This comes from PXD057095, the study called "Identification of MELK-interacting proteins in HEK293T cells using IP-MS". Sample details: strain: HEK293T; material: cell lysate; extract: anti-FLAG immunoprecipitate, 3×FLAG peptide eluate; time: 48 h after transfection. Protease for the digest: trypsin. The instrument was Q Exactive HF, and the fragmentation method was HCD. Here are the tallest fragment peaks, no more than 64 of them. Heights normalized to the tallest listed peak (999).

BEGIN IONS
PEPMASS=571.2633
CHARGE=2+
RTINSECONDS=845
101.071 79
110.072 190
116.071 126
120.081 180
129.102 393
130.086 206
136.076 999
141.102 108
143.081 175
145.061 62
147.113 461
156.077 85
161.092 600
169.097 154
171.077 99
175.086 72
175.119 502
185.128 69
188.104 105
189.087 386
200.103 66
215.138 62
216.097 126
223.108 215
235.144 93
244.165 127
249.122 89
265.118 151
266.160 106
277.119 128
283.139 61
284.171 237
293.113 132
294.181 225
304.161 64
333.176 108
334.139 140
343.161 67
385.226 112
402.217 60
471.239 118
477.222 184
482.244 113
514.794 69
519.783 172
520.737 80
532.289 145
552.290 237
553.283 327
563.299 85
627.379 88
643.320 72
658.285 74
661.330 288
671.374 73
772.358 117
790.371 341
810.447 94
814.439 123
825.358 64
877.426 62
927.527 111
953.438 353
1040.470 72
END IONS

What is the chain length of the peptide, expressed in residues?
The peptide is 9 residues long.

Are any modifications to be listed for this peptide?
No, none to report.

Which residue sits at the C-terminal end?
K (lysine).

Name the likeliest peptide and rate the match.
1) TSYEEFTHK | 99%

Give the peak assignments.
immonium H 110.072, immonium F 120.081, y1-H2O+ 129.102, y1-NH3+ 130.086, immonium Y 136.076, y1+ 147.113, a2+ 161.092, b2-H2O+ 171.077, b2+ 189.087, int(FT) 249.122, int(YE-CO) 265.118, y2-H2O+ 266.160, int(EF) 277.119, y2+ 284.171, int(YE) 293.113, b3-H2O+ 334.139, y7++ 477.222, y8++ 520.737, y4+ 532.289, y5-H2O+ 643.320, y5+ 661.330, y6-H2O+ 772.358, y6+ 790.371, y7+ 953.438, y8+ 1040.470

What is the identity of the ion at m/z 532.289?
The identity of the m/z 532.289 peak is y4+: the last 4 residues (FTHK), charge 1+.